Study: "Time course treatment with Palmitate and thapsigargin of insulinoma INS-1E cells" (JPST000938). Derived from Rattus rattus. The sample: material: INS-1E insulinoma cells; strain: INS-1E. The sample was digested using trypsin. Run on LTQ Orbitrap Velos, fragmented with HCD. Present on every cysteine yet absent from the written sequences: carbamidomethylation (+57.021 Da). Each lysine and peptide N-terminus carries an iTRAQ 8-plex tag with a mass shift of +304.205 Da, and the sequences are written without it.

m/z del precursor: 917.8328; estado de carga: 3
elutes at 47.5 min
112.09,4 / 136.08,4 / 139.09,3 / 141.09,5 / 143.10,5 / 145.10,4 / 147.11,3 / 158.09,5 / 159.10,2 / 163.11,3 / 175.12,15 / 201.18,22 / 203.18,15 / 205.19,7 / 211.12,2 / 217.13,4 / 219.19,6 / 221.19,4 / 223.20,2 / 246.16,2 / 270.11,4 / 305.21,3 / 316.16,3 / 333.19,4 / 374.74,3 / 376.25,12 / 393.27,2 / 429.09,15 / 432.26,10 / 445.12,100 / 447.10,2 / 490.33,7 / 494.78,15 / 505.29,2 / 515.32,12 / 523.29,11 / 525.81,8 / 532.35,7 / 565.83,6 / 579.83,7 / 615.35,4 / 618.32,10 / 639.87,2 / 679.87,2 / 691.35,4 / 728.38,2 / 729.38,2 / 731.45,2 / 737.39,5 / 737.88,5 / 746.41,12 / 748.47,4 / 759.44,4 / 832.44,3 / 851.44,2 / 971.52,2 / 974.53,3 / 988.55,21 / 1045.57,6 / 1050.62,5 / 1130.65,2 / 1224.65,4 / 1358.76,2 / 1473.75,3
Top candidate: ARPFPDGLAEDIDKGEVSAR
Confidence: firm, 99%
Other contenders: none in contention
Modifications: only the fixed ones; Calculated mass: 2750.4813 Da; Order taken from the database: P3-D6, I12-D13, G15-E16
Interpreted peaks: 988.55 b(6); 494.78 b(6)++; 175.12 y(1); 515.32 b(2)-NH3; 376.25 b(1); 523.29 b(7)++; 432.26 y(4); 618.32 y(6); 525.81 y(7)++; 532.35 b(2); 579.83 b(8)++; 1045.57 b(7); 737.88 b(11)++ isotope; 737.39 b(11)++; 158.09 y(1)-NH3; 1050.62 y(7); 270.11 internal-PDG; 615.35 b(9)++; 333.19 y(3); 759.44 b(4)-NH3; 112.09 imm. R-NH3; 1473.75 b(11); 305.21 cleaved tag; 316.16 y(3)-NH3; 679.87 b(10)++; 639.87 y(9)++; 246.16 y(2); 728.38 b(11)-H2O++; 851.44 b(13)++; 1358.76 b(10); 971.52 b(6)-NH3